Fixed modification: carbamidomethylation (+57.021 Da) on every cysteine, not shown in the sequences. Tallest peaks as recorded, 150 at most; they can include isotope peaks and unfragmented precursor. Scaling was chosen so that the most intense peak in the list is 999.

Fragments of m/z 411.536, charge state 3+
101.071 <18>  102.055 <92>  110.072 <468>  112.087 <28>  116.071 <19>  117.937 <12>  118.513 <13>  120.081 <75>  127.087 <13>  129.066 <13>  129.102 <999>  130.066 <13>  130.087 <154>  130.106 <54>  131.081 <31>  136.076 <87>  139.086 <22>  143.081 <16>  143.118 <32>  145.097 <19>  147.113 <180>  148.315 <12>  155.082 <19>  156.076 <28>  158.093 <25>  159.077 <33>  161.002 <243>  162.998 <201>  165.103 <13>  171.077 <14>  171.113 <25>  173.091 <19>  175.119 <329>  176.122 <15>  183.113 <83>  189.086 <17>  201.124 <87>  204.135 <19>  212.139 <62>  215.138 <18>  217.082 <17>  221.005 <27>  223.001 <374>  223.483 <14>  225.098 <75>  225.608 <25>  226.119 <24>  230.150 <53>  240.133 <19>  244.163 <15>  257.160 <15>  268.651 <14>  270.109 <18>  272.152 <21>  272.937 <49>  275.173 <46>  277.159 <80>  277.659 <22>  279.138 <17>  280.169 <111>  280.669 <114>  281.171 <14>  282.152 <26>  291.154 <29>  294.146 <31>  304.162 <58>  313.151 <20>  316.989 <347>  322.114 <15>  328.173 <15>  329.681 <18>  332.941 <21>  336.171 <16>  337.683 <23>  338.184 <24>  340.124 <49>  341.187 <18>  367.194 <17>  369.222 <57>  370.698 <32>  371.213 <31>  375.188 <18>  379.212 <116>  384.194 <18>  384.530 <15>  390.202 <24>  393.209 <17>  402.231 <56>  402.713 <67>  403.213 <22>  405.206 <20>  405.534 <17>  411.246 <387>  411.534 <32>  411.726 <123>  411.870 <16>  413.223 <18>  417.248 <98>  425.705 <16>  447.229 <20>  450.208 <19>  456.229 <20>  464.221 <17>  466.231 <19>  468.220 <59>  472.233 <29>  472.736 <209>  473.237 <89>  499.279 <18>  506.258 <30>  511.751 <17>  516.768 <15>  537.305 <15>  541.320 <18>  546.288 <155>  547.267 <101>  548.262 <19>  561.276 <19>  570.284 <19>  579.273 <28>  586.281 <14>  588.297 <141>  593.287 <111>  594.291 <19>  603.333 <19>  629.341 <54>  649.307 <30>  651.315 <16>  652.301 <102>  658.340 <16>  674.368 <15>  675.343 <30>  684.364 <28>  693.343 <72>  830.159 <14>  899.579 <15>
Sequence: HSDKIGETAM[Oxidation]K
Posterior probability: 0.99
PTMs: oxidation on M10
Chemical formula: C50H85N15O19S
Calculated mass: 1231.5867 Da
Explained intensity: 34%
Bond coverage: 8 of 10
Measured neutral mass: 1231.586 Da
Order not fixed by the main ion series: G6-E7, T8-A9
Fragment annotation:
147.113 → y1
294.146 → y2
466.231 → y4
652.301 → y6
548.262 → y10^2
225.098 → b2
340.124 → b3
468.220 → b4
291.154 → b5^2
384.194 → b7^2
129.102 → y1-H2O
130.087 → y1-NH3
230.150 → y2-CH4SO
402.231 → y4-CH4SO
588.297 → y6-CH4SO
322.114 → b3-H2O
450.208 → b4-H2O
225.608 → b4-H2O^2
282.152 → b5-H2O^2
375.188 → b7-H2O^2
425.705 → b8-H2O^2
390.202 → precursor-CH4SO^3
405.534 → precursor-H2O^3
411.534 → precursor^3
102.055 → imm E
110.072 → imm H
130.106 → y1-H2O M+1
411.870 → precursor^3 M+1

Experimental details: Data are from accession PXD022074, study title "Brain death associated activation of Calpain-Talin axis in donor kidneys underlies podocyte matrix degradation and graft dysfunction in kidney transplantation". The origin of the sample is Homo sapiens. Experimental condition: run type: fraction series; material: kidney cortex biopsy, pooled; fraction: gel slice 08. The enzyme used for digestion was trypsin. Mass spectrometer: Q Exactive HF.